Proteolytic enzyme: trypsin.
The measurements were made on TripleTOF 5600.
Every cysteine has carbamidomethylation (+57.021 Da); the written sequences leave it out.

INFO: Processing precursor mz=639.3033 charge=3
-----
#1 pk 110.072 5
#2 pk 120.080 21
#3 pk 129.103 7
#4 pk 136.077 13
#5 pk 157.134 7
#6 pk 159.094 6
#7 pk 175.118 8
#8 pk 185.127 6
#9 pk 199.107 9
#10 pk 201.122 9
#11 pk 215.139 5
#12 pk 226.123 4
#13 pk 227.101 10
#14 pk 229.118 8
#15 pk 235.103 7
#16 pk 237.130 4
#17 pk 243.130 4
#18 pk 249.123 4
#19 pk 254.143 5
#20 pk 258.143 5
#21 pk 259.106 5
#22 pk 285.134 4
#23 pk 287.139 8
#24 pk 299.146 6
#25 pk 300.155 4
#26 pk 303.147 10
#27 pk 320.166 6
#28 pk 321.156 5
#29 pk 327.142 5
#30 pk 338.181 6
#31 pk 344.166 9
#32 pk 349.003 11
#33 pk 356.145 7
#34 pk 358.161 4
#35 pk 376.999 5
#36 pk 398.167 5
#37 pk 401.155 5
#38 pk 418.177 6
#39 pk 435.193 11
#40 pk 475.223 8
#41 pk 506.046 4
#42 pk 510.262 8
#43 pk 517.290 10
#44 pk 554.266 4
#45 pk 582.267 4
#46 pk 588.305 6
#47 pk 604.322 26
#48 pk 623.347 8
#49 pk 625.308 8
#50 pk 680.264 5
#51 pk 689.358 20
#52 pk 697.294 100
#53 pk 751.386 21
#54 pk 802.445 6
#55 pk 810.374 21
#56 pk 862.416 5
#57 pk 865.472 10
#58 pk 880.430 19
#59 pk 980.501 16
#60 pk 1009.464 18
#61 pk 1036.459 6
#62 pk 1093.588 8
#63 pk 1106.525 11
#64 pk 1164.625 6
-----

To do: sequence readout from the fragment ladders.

The precursor appears at m/z 639.3033 with charge 3+; its neutral mass is 1914.888 Da.

y series from the C-terminal end, starting value H2O + H+ (19.018):
y1 175.118: +156.100 = R
y ion 517.290: +342.172 = a gap consistent with R + W
y ion 604.322: +87.032 = S
y ion 751.386: +147.064 = F
y ion 880.430: +129.044 = E
y ion 1009.464: +129.034 = E
y ion 1106.525: +97.061 = P
Mass difference, last y ion to MH+: 809.37 = a gap of unknown composition

The b-ion series, read from the N-terminus, with a start of 1.007 (one proton):
b2 320.166: +319.159 = a gap consistent with R + Y
b3 435.193: +115.027 = D
b4 582.267: +147.074 = F
b5 697.294: +115.027 = D
b6 810.374: +113.080 = L/I
b8 1036.459: +226.085 = a gap consistent with E + P

From these steps alone: <gap 319.159>DFDLPEEFS<gap 342.172>R. L = Leu or Ile.

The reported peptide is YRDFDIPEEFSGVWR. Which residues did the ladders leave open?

319.159 Da is YR, whose residues add up to 319.164.
342.172 Da is GVW, whose residues add up to 342.169.
Total: 1914.890 Da calculated, 1914.888 Da from the precursor.

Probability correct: 0.99
What each peak is: 697.294 is b5; 604.322 is y5; 751.386 is y6; 120.080 is F immonium; 810.374 is b6; 880.430 is y7; 1009.464 is y8; 136.077 is Y immonium; 1106.525 is y9; 435.193 is b3; 517.290 is y4; 303.147 is b2-NH3; 227.101 is PE internal; 344.166 is y2-NH3; 199.107 is PE-CO internal; 201.122 is DI-CO internal; 229.118 is DI internal; 175.118 is y1; 356.145 is PEE internal; 1036.459 is b8; 418.177 is b3-NH3; 159.094 is W immonium; 320.166 is b2; 680.264 is b5-NH3; 862.416 is y7-H2O; 582.267 is b4; 554.266 is a4